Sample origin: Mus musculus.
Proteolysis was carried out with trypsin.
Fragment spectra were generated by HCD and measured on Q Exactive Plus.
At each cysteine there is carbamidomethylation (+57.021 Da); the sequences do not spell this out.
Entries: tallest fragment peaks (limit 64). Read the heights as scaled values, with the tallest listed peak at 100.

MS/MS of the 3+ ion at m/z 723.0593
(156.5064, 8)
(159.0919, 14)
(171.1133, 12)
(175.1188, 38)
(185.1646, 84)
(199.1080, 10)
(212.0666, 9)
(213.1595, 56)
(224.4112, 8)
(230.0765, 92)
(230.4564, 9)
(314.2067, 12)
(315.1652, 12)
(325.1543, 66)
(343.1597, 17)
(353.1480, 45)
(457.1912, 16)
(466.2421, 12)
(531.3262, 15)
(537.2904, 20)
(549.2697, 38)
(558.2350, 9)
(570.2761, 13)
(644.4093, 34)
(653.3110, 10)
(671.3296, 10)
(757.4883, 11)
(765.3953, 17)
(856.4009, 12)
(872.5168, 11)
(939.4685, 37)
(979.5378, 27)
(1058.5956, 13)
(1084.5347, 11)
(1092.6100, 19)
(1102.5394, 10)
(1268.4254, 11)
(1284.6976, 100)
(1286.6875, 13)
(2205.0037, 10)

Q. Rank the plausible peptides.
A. LVTPTEELPEWDIIEVKR
Estimated probability: 0.99

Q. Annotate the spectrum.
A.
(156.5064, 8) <unassigned>
(159.0919, 14) <immonium W>
(171.1133, 12) <TP-CO internal>
(175.1188, 38) <y1>
(185.1646, 84) <a2>
(199.1080, 10) <TP internal>
(212.0666, 9) <unassigned>
(213.1595, 56) <b2>
(224.4112, 8) <unassigned>
(230.0765, 92) <unassigned>
(230.4564, 9) <unassigned>
(314.2067, 12) <b3>
(315.1652, 12) <unassigned>
(325.1543, 66) <unassigned>
(343.1597, 17) <unassigned>
(353.1480, 45) <unassigned>
(457.1912, 16) <PTEE internal>
(466.2421, 12) <unassigned>
(531.3262, 15) <y4>
(537.2904, 20) <unassigned>
(549.2697, 38) <unassigned>
(558.2350, 9) <unassigned>
(570.2761, 13) <PTEEL internal>
(644.4093, 34) <y5>
(653.3110, 10) <unassigned>
(671.3296, 10) <unassigned>
(757.4883, 11) <y6>
(765.3953, 17) <unassigned>
(856.4009, 12) <unassigned>
(872.5168, 11) <y7>
(939.4685, 37) <unassigned>
(979.5378, 27) <unassigned>
(1058.5956, 13) <y8>
(1084.5347, 11) <unassigned>
(1092.6100, 19) <unassigned>
(1102.5394, 10) <unassigned>
(1268.4254, 11) <unassigned>
(1284.6976, 100) <y10>
(1286.6875, 13) <unassigned>
(2205.0037, 10) <unassigned>

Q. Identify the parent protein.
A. WD repeat-containing protein 41 (Wdr41, Q3UDP0), residues 200 to 217.